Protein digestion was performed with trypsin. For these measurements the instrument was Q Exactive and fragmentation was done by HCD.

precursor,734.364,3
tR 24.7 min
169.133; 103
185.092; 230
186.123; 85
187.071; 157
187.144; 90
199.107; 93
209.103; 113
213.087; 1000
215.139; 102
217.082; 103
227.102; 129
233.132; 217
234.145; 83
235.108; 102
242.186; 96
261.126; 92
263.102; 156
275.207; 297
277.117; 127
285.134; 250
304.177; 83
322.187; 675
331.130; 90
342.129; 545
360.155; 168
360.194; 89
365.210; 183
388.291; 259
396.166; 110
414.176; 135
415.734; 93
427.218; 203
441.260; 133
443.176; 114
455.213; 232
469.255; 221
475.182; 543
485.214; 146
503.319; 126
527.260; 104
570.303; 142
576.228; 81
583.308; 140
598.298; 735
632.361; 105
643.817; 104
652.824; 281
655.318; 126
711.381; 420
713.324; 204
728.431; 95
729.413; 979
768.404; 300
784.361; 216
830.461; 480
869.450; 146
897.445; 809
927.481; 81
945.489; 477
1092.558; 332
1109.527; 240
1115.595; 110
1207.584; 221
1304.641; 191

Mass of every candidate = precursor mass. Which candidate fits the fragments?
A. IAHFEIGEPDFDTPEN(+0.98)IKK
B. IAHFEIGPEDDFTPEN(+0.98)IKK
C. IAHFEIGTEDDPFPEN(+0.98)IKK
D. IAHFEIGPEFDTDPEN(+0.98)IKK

A fits best. b and y ions with a match: 20 for A, 16 for B, 12 for C and 13 for D.

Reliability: near certain
Ions assigned: PD internal (213.09), y6 (729.41), b8 (897.45), b5 (598.30), b3 (322.19), EPD internal (342.13), PDFD internal (475.18), y7 (830.46), y8 (945.49), b6 (711.38), y9 (1092.56), b7 (768.40), y2 (275.21), y11 2+ (652.82), y3 (388.29), HF internal (285.13), b10 (1109.53), PEN(+0.98)I internal (455.21), PD-CO internal (185.09), y10 (1207.58), b4 (469.26), y11 (1304.64), y6 2+ (365.21), PDF internal (360.16), GE internal (187.07), DF internal (263.10), a8 (869.45), AHFE internal (485.21), a5 (570.30), PEN(+0.98)IK internal (583.31), HFE internal (414.18), a4 (441.26), EP internal (227.10), FE internal (277.12), y4 (503.32), DTPE internal (443.18), AH internal (209.10), HFE-H2O internal (396.17), y5 (632.36), y11-H2O 2+ (643.82), HFEI internal (527.26), DT internal (217.08), DF-CO internal (235.11), IK internal (242.19), y7 2+ (415.73), TP internal (199.11), b3-H2O (304.18), PDFDT internal (576.23), y8-H2O (927.48)